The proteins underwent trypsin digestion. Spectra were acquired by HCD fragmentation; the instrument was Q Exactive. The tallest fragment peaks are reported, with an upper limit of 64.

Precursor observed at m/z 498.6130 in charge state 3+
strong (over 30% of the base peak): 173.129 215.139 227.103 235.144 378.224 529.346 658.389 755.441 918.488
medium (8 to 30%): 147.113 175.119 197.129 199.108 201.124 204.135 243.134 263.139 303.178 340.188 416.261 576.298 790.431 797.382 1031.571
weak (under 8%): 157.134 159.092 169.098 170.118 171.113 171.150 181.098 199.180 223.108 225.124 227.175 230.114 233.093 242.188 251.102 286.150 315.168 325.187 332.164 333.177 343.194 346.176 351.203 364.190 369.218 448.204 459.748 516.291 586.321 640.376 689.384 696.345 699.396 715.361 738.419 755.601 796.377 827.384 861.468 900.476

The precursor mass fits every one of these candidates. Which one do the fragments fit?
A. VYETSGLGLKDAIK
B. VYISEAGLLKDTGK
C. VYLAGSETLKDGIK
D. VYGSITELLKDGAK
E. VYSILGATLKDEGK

Option: E; peptide: VYSILGATLKDEGK. A count of matched b and y ions gives 2 for A, 5 for B, 2 for C, 2 for D and 13 for E.

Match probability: 99%
Annotated peaks:
147.113: y1
204.135: y2
333.177: y3
448.204: y4
576.298: y5
689.384: y6
790.431: y7
861.468: y8
918.488: y9
459.748: y9++
1031.571: y10
516.291: y10++
263.139: b2
315.168: y3-H2O
900.476: y9-H2O
332.164: b3-H2O
235.144: a2
230.114: int GAT
346.176: int YSI-H2O
364.190: int YSI
Probable second peptide in the scan: ELPELLQR, 2+, precursor 499.29. Ions: y1 175.119, b2 243.134, y2 303.178, b3 340.188, y3 416.261, y4 529.346, y5 658.389, y6 755.441